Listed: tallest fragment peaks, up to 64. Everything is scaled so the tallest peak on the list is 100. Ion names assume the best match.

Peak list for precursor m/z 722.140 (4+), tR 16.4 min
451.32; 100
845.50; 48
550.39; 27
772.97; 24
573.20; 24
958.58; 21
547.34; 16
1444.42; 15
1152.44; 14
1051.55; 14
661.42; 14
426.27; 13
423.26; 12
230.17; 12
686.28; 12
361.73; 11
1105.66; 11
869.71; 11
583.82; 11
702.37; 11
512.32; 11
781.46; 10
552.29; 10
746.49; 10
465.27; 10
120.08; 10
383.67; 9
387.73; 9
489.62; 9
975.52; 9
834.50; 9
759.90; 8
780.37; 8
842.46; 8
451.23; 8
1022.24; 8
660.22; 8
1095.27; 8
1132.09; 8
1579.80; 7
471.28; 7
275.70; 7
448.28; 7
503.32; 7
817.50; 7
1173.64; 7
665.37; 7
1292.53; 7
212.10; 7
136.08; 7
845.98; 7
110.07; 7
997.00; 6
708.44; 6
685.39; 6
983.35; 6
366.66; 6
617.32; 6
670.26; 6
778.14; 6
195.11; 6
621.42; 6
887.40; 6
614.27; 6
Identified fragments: y1 +K[TMTpro] at 451.32 | y2 +V at 550.39 | y2²⁺ at 275.70 | y3 +A at 621.42 | y4 +C[Carbamidomethyl] at 781.46 | y11 at 1579.80 | b2 +[TMTpro]-EL at 547.34 | b5 +LNA at 845.50 | b6 +L at 958.58 | b7 +F at 1105.66 | a5 at 817.50 | internal PMDDN at 573.20 | internal PMDDNL at 686.28 | Imm-F at 120.08
Possible peptides: {"[TMTpro]-ELLNALFSNPMDDNLIC[Carbamidomethyl]AVK[TMTpro]": "90%"}
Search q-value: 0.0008
From protein: Polyadenylate-binding protein-interacting protein 1 (PAIP1, Q9H074)
Location: 302-321
Species: Homo sapiens
Neutral mass: 2884.531 Da
Residues the ladder does not order: E1-L2, L3-A5, S8-N9, P10-I16

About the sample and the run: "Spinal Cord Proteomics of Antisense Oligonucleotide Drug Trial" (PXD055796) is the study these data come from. This sample is of Homo sapiens origin. The sample: run type: fraction series; material: spinal cord tissue; extract: high-pH reversed-phase peptide fraction; fraction: 24. Protein cleavage by trypsin. Acquired on Orbitrap Astral with HCD.